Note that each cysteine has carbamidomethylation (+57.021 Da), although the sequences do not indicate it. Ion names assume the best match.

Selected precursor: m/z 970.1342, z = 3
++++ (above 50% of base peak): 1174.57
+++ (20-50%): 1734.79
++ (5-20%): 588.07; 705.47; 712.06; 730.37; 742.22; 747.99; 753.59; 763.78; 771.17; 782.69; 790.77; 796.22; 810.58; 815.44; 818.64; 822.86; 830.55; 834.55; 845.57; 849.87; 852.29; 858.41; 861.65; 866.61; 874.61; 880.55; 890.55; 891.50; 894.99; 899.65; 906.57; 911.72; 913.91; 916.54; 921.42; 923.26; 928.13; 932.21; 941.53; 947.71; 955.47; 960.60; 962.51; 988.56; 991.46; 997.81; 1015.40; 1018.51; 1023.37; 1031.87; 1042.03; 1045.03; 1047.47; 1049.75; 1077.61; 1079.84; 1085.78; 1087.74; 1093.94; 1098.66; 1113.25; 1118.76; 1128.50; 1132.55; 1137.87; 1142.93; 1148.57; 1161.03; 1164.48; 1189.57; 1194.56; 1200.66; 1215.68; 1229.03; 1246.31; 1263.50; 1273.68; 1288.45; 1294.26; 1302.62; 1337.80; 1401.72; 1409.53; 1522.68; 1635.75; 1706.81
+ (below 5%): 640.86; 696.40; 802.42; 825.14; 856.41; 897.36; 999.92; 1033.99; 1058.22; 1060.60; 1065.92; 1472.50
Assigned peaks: y11++ (588.07); b12++ (705.47); b14++ (818.64); y7 (834.55); y8 (891.50); y9 (962.51); b9-H2O (991.46); y10 (1077.61); y11 (1174.57); b11-NH3 (1263.50); y12 (1273.68); y23++ (1288.45); y24++ (1337.80); b12 (1409.53); b13 (1522.68); b14 (1635.75); b15 (1734.79)
Putative IDs: {"YAVSDSEQERDELLVPDAGPYATVQR": 0.90}
Modifications: none | Monoisotopic mass: 2907.3886 Da | Error: -2.7 ppm | Intensity explained: 36% | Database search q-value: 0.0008 | Protein: Caskin-1 isoform X1 (CASKIN1, A0ABM5EZ74) | Location: 998-1023 | Neutral mass: 2907.381 Da | Order not shown by the fragments: Y1-A2, S4-E12, P20-R26

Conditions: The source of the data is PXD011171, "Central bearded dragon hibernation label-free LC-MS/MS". Sample from Pogona vitticeps. The digestion used trypsin. Instrument of acquisition: Orbitrap Fusion Lumos. Fragment tolerance: 0.5 m/z.